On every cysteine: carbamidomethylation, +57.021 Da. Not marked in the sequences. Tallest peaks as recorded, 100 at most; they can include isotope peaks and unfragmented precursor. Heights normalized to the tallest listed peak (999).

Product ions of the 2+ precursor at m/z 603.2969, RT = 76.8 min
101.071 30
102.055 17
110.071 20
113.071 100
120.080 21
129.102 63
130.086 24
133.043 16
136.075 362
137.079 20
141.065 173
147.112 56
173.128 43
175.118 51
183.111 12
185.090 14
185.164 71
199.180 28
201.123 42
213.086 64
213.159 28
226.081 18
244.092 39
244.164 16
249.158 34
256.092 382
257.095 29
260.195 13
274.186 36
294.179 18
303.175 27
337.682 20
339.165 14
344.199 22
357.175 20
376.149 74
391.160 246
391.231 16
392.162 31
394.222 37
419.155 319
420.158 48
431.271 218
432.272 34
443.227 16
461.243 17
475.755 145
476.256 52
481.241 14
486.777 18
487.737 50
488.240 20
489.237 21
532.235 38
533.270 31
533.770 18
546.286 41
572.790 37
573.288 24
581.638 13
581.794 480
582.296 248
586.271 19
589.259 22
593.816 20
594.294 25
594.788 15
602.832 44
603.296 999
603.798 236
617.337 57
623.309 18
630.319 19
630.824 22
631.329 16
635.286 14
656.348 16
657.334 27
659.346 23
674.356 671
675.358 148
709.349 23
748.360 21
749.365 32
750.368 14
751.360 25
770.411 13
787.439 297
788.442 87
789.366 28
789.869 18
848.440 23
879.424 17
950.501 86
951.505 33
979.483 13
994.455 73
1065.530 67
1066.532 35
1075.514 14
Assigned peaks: [(147.112, "y1"), (431.271, "y3"), (617.337, "y5"), (674.356, "y6"), (337.682, "y6²⁺"), (787.439, "y7"), (394.222, "y7²⁺"), (950.501, "y8"), (475.755, "y8²⁺"), (1065.530, "y9"), (533.270, "y9²⁺"), (141.065, "b1"), (256.092, "b2"), (419.155, "b3"), (532.235, "b4"), (589.259, "b5"), (129.102, "y1-H2O"), (130.086, "y1-NH3"), (656.348, "y6-H2O"), (657.334, "y6-NH3"), (770.411, "y7-NH3"), (113.071, "a1"), (391.160, "a3"), (594.294, "precursor-H2O²⁺"), (594.788, "precursor-NH3²⁺"), (603.296, "precursor²⁺"), (244.092, "DQ internal"), (357.175, "LGAD internal"), (101.071, "imm(Q)"), (136.075, "imm(Y)"), (137.079, "imm(Y) iso1"), (257.095, "b2 iso1"), (392.162, "a3 iso1"), (420.158, "b3 iso1"), (432.272, "y3 iso1"), (476.256, "y8²⁺ iso1"), (533.770, "y9²⁺ iso1"), (603.798, "precursor²⁺ iso1"), (675.358, "y6 iso1"), (788.442, "y7 iso1"), (951.505, "y8 iso1"), (1066.532, "y9 iso1")]
Peptide call: [Carbamyl]-PDYLGADQRK (firm, 99%)
Molecular formula: C51H80N16O18 | Monoisotopic mass: 1204.5837 Da | Mass error: -3.6 ppm | Share of listed intensity explained: 71% | Bond coverage: 7 of 9 | Protein match: 26S proteasome regulatory subunit 7 (PSMC2, P35998) | Precursor neutral mass: 1204.579 Da | Order taken from the database: A6-D7, Q8-R9

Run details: Origin (species): Homo sapiens. The sample: material: cell line; strain: 59M. Protease used: trypsin. Fragmentation | HCD.